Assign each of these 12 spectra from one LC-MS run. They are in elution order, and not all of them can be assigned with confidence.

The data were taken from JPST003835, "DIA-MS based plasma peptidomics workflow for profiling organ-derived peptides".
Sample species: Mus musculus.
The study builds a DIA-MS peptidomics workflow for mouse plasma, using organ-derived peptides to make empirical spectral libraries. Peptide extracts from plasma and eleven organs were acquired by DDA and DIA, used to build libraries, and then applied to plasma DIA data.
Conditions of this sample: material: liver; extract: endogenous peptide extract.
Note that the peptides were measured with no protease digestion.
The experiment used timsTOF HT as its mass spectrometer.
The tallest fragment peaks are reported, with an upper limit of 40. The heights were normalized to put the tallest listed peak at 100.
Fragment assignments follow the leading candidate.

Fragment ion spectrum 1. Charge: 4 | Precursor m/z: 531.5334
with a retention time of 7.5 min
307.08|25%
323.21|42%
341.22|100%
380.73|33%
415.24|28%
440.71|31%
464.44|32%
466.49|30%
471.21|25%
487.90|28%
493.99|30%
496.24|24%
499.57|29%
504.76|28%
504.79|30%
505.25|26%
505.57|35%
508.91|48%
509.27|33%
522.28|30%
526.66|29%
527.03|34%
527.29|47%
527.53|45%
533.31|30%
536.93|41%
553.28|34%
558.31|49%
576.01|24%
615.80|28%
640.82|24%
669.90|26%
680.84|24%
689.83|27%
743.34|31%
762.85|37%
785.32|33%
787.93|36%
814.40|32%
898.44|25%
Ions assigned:
* 341.22 = y3+
* 558.31 = y10++
* 415.24 = y11+++
* 743.34 = b7+
* 440.71 = b8++
* 504.76 = b9++
* 553.28 = b10++
* 689.83 = b13++
* 323.21 = y3-H2O+
* 496.24 = b9-NH3++
* 762.85 = b14-NH3++
* 527.03 = prec-H2O++++
* 527.29 = prec-H2O++++ 13C
Rank 1: GTQREGNHKPGTDYLKPPK
Probability correct: 90%
Bonds covered: 6 of 18
Species: Mus musculus
Residues the ladder does not order: G1-N7, G11-D13, Y14-K16, P17-K19

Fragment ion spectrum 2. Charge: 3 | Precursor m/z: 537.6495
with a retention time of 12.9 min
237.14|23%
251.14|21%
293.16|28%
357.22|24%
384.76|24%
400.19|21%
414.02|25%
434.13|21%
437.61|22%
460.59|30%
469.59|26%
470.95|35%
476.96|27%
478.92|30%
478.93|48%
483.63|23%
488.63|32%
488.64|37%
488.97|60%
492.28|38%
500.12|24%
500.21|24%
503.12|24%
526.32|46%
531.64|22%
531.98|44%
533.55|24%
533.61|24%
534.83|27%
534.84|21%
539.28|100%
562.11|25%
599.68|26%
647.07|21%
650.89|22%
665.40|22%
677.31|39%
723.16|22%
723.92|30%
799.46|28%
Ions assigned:
* 384.76 = b6++
* 534.83 = b9++
* 526.32 = b9-NH3++
* 531.64 = prec-H2O+++
* 531.98 = prec-NH3+++
Rank 1: LRKLEKDGKIFYT
Probability correct: 60%

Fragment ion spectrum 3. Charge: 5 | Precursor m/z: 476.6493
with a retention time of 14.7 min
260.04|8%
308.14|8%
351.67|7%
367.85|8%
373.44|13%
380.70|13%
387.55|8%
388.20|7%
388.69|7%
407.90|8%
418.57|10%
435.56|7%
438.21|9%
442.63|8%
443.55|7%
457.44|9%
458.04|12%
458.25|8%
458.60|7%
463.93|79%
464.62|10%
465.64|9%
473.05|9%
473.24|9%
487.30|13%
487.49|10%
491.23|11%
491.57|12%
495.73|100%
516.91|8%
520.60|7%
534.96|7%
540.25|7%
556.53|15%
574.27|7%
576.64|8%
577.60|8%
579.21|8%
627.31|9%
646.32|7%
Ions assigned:
* 487.30 = y5+
* 463.93 = y12+++
* 380.70 = b6++
* 438.21 = b7++
* 495.73 = b8++
* 473.05 = prec-H2O^5
* 473.24 = prec-NH3^5
Rank 1: RFQGRDDDARRDFEKAARLG
Probability correct: 60%

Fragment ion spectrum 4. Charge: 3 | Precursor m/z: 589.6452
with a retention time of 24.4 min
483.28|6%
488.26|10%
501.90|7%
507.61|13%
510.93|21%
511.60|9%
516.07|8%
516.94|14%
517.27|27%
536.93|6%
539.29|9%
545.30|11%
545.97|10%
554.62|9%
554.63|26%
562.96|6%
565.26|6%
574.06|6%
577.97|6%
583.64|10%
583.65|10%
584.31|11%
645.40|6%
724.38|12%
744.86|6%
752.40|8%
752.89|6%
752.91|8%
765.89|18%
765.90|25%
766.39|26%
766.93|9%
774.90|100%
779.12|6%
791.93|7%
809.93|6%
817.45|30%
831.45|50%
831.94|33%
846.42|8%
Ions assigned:
* 791.93 = y13++
* 846.42 = b7+
* 724.38 = b12++
* 774.90 = b13++
* 831.45 = b14++
* 831.94 = y14-NH3++
* 765.89 = b13-H2O++
* 766.39 = b13-NH3++
* 583.64 = prec-H2O+++
Rank 1: SPFKDRDRFQLGTLS
Probability correct: 90%
Bonds covered: 5 of 14
Species: Mus musculus
Residues the ladder does not order: S1-P2, F3-D7, R8-G12

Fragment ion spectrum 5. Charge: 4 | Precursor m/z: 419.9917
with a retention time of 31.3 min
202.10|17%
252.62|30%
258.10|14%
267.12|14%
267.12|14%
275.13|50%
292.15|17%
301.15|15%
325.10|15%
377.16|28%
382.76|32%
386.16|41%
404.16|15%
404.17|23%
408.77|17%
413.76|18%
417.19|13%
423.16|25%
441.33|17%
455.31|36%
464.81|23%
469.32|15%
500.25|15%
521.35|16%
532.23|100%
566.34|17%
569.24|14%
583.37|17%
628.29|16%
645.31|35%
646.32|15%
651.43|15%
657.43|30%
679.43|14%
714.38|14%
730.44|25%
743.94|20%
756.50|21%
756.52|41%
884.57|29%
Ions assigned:
* 756.50 = y5+
* 884.57 = y6+
* 646.32 = b6+
* 583.37 = y4-NH3+
Rank 1: RSVSDTFQRIRRR
Probability correct: 90%
Bonds covered: 3 of 12
Species: Mus musculus
Residues the ladder does not order: R1-T6, R9-R13

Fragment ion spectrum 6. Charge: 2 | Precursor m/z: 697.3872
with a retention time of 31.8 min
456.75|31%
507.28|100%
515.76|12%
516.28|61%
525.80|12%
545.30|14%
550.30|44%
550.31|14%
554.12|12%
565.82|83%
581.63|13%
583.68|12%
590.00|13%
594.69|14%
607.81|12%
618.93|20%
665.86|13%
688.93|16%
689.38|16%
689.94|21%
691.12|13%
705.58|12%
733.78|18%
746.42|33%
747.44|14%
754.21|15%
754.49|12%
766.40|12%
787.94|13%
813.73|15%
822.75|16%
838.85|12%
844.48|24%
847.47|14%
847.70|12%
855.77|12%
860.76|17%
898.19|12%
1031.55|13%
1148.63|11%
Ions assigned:
* 747.44 = y7+
* 844.48 = y8+
* 550.30 = b5+
* 746.42 = b7+
* 847.47 = b8+
* 1148.63 = b11+
* 1031.55 = b10-H2O+
* 516.28 = b10-H2O++
* 565.82 = b11-H2O++
Rank 1: HAEIVPVTTTVLN
Probability correct: 90%
Bonds covered: 5 of 12
Species: Mus musculus
Residues the ladder does not order: H1-V5, T9-V11, L12-N13

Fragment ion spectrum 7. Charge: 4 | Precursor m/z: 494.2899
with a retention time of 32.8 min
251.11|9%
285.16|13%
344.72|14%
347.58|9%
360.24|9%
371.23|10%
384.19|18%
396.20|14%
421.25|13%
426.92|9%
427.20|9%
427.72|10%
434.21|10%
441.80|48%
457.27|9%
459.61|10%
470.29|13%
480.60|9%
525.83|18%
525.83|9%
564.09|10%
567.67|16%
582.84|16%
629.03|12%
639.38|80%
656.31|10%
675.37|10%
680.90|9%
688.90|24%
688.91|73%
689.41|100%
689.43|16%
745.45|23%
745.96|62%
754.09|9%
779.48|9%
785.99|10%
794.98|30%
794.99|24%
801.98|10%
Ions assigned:
* 779.48 = y7+
* 582.84 = y11++
* 639.38 = y12++
* 688.91 = y13++
* 459.61 = y13+++
* 745.45 = y14++
* 794.99 = y15++
* 629.03 = b18+++
* 785.99 = y15-H2O++
* 285.16 = internal GQV
* 689.41 = y13++ 13C
Rank 1: AEGQVLVLDGRGHLLGRLA
Probability correct: 90%
Bonds covered: 7 of 18
Species: Mus musculus
Residues the ladder does not order: A1-Q4, D9-G12, H13-L18

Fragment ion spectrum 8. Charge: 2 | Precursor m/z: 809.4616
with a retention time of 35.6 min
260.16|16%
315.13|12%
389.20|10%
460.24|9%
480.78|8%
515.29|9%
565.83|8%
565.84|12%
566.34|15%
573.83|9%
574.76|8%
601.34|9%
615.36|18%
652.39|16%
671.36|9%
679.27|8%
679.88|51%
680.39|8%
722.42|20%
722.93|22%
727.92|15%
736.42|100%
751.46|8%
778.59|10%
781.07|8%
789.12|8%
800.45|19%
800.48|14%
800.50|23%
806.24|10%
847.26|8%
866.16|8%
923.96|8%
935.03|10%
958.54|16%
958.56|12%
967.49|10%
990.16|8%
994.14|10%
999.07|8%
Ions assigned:
* 260.16 = y2+
* 389.20 = y3+
* 460.24 = y4+
* 652.39 = y11++
* 315.13 = b3+
* 958.54 = b8+
* 615.36 = b11++
* 679.88 = b12++
* 736.42 = b13++
* 671.36 = b12-NH3++
* 800.45 = prec-H2O++
Rank 1: AQDIRKFVSLAELQ
Probability correct: 90%
Bonds covered: 6 of 13
Species: Mus musculus
Residues the ladder does not order: A1-D3, I4-V8, S9-L10

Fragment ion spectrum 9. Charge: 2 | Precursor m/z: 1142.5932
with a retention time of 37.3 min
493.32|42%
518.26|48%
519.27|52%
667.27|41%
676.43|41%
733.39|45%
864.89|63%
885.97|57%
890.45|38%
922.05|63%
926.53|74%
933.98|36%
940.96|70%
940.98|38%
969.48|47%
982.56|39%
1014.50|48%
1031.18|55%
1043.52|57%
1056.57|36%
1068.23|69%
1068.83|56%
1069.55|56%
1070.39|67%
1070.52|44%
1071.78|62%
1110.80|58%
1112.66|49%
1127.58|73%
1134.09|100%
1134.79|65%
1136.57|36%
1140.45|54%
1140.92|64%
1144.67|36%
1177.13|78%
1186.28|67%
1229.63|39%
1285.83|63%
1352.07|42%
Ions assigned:
* 518.26 = y5+
* 890.45 = y8+
* 733.39 = b6+
* 940.98 = b15++
* 969.48 = b16++
* 1069.55 = b18++
* 1136.57 = b9-NH3+
* 1134.09 = prec-NH3++
Rank 1: AQEKLYKEYLQMLQNGSLQ
Probability correct: 90%
Bonds covered: 6 of 18
Species: Mus musculus
Residues the ladder does not order: A1-Y6, K7-Q11, M12-Q14, S17-L18

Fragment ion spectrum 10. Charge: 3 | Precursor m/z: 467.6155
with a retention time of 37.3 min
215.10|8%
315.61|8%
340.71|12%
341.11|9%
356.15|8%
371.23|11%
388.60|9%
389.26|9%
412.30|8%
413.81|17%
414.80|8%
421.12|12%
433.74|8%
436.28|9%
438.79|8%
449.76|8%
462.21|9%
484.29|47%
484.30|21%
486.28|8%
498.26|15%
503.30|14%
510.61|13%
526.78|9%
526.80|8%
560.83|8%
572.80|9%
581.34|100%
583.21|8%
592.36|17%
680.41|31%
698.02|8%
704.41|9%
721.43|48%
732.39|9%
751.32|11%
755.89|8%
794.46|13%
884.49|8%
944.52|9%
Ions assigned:
* 721.43 = y6+
* 484.29 = b4+
* 581.34 = b5+
* 680.41 = b6+
* 340.71 = b6++
* 794.46 = b7+
* 704.41 = y6-NH3+
* 526.80 = b9-NH3++
* 215.10 = internal VD
* 503.30 = internal NFKL
Rank 1: LRVDPVNFKLLS
Probability correct: 90%
Bonds covered: 4 of 11
Residues the ladder does not order: L1-D4, F8-S12

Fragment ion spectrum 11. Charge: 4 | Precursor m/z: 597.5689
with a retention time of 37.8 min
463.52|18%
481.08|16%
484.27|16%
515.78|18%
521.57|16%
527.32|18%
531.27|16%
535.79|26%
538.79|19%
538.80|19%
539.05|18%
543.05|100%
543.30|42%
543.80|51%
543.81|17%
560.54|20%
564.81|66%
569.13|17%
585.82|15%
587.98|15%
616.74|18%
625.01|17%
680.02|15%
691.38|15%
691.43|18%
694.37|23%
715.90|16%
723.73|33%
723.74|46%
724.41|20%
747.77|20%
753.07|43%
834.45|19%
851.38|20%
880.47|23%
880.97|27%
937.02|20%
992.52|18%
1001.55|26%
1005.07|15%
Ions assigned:
* 691.43 = y5+
* 484.27 = y7++
* 694.37 = y10++
* 880.47 = y14++
* 937.02 = y15++
* 625.01 = y15+++
* 691.38 = y17+++
* 723.73 = y18+++
* 543.05 = y18++++
* 564.81 = y19++++
* 992.52 = y16-NH3++
* 543.30 = y18++++ 13C
* 880.97 = y14++ 13C
Rank 1: MSPAQLGTTIYKEFEKRKM[Oxidation]L
Probability correct: 90%
Bonds covered: 8 of 19
Species: Mus musculus
Residues the ladder does not order: A4-Q5, G7-I10, Y11-E13, F14-E15, K16-L20

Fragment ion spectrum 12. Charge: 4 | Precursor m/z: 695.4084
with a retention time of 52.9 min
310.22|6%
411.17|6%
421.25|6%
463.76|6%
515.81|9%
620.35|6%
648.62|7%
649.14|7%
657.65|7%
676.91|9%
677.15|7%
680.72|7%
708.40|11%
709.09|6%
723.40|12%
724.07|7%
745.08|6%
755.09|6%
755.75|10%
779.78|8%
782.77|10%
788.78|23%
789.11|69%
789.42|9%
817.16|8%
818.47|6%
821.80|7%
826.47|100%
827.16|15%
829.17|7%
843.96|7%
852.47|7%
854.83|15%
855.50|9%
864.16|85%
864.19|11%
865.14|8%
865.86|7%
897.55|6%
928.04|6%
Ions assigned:
* 723.40 = b18+++
* 755.75 = b19+++
* 788.78 = b20+++
* 826.47 = b21+++
* 864.16 = b22+++
Rank 1: GRPLEMIEPRTLQYKLLEPVLLLG
Probability correct: 60%